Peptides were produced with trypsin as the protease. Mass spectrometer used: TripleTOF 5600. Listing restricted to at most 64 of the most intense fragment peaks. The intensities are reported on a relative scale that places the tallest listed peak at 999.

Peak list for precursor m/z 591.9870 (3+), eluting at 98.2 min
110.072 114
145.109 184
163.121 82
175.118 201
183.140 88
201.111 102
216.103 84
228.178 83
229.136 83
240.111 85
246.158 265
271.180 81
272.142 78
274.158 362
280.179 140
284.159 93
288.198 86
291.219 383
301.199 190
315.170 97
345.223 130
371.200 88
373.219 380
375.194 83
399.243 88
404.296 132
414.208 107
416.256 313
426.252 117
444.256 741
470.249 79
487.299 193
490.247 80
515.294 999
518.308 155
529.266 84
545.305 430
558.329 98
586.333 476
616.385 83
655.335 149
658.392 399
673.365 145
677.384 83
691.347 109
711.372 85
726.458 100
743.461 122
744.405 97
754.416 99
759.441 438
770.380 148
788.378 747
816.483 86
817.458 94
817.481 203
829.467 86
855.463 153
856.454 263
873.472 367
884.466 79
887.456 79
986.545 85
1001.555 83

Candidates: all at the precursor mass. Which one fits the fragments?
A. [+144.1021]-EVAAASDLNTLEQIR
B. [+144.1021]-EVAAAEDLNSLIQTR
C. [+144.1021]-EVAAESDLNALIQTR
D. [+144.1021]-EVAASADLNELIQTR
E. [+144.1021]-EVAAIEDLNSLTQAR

Answer: A

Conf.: 99%
Explained peaks:
mz,ion
515.294,b4
788.378,b7
444.256,b3
586.333,b5
759.441,y6
545.305,y4
658.392,y5
373.219,b2
873.472,y7
416.256,y3
246.158,a1
856.454,y7-NH3
175.118,y1
487.299,a4
145.109,whole tag
855.463,y7-H2O
770.380,b7-H2O
673.365,b6
345.223,a2
426.252,b3-H2O
399.243,y3-NH3
288.198,y2
986.545,y8
271.180,y2-NH3